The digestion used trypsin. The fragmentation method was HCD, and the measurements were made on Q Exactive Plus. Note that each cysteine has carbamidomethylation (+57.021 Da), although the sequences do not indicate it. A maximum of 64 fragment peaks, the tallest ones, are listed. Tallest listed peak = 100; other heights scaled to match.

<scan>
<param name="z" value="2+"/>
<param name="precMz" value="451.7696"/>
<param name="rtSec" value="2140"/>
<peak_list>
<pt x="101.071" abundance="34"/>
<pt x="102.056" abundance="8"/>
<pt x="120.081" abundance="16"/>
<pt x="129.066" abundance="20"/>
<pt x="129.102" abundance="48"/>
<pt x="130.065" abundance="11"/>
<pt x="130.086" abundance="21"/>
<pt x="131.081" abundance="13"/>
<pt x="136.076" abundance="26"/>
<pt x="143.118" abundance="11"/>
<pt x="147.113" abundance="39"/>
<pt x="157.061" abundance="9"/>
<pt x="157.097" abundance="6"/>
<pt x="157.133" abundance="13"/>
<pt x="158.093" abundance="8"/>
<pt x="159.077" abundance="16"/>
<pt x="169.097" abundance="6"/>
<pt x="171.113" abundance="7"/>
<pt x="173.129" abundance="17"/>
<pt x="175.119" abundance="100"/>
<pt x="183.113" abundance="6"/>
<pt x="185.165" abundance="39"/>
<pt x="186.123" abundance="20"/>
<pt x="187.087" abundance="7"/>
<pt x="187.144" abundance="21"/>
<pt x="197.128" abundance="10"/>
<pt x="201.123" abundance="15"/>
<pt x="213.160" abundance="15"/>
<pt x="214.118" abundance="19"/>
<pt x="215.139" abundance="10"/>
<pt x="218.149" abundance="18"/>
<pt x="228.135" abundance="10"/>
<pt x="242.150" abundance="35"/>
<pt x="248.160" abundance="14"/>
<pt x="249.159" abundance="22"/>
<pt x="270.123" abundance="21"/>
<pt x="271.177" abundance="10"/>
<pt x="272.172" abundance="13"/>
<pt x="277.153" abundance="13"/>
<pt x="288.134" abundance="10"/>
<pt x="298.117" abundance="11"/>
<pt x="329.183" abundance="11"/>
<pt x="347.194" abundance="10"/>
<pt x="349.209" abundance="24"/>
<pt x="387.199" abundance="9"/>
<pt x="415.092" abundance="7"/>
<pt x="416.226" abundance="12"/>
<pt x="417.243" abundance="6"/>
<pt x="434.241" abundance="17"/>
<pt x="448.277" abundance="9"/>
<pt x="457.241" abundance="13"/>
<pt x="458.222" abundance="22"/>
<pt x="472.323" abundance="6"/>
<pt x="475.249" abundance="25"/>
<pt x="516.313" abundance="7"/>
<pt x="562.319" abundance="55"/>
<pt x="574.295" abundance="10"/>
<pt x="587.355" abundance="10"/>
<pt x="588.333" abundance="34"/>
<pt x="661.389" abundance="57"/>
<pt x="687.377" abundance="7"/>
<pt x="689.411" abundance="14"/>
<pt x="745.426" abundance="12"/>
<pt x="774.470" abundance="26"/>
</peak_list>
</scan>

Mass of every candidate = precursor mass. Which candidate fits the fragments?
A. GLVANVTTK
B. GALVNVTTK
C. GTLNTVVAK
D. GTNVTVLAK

Answer: B

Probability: 0.99
Assigned peaks: a2 101.07, b2 129.07, y1-H2O 129.10, y1-NH3 130.09, y1 147.11, b3 242.15, y2 248.16, y3 349.21, y4 448.28, y5 562.32, y6 661.39, y7 774.47